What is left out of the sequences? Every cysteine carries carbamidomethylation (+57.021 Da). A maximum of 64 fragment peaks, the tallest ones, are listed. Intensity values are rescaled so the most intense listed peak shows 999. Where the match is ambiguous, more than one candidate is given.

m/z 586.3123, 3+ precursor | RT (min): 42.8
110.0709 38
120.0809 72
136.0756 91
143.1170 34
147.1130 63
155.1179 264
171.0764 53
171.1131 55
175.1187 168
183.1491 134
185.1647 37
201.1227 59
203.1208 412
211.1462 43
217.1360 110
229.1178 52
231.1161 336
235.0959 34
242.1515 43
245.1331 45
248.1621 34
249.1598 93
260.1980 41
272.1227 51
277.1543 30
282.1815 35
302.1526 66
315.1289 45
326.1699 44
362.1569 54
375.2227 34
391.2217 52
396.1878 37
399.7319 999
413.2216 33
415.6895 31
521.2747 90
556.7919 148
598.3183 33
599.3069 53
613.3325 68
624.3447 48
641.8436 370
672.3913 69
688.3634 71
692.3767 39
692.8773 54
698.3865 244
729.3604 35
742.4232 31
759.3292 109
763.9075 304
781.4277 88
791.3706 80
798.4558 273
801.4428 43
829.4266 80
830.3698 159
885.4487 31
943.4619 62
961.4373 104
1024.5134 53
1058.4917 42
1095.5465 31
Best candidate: VMMLGLAGADPEQLRR - 99%
PTMs: none; Elemental formula: C74H129N23O22S2; Theoretical neutral mass: 1755.9124 Da; Bond coverage: 9 of 15; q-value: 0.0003; Taxon: Bos taurus; Neutral mass: 1755.915 Da; Order not shown by the fragments: G8-D10, P11-R15
Annotated peaks:
internal-LG-CO	143.1170
internal-LG	171.1131
y1	175.1187
a2	203.1208
internal-ML-CO	217.1360
b2	231.1161
internal-QL	242.1515
internal-ML	245.1331
internal-MLG	302.1526
internal-AGAD	315.1289
b3	362.1569
y6-NH3++	391.2217
y6++	399.7319
y9++	521.2747
y10++	556.7919
y11++	613.3325
internal-PEQLR	624.3447
y12++	641.8436
y13++	698.3865
y14++	763.9075
y6-NH3	781.4277
y6	798.4558
y15++	829.4266
y9-NH3	1024.5134
y10-NH3	1095.5465

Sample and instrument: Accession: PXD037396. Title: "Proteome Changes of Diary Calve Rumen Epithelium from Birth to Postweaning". Species: Bos taurus. Peptides were produced with trypsin as the protease. MS instrument: Q Exactive HF | fragmentation: HCD.